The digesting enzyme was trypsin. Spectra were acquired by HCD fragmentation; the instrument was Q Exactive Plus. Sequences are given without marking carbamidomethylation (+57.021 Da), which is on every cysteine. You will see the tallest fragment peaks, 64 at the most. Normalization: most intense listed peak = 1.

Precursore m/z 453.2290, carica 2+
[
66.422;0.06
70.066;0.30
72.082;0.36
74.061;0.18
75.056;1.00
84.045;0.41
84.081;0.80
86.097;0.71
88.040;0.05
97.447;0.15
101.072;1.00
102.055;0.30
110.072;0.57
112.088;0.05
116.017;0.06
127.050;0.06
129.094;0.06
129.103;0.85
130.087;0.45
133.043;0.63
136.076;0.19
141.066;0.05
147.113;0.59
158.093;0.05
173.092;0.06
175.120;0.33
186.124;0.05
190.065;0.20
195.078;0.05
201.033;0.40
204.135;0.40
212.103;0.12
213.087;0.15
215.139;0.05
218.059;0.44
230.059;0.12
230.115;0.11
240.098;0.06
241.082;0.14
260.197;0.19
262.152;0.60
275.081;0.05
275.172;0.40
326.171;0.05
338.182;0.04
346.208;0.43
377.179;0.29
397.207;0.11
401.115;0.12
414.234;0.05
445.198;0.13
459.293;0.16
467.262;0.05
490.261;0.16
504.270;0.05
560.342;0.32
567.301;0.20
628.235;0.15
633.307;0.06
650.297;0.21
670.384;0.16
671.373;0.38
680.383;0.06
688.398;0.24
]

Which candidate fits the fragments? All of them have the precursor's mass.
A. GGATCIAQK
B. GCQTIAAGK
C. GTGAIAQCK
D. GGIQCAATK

Answer: B

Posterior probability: 99%
Ion assignments:
147.113 y1
204.135 y2
275.172 y3
346.208 y4
459.293 y5
560.342 y6
688.398 y7
218.059 b2
129.103 y1-H2O
130.087 y1-NH3
186.124 y2-H2O
670.384 y7-H2O
671.373 y7-NH3
190.065 a2
414.234 QTIA internal
74.061 imm T
84.045 imm Q-NH3
84.081 imm K-NH3
86.097 imm L/I
101.072 imm Q
133.043 imm C(cam)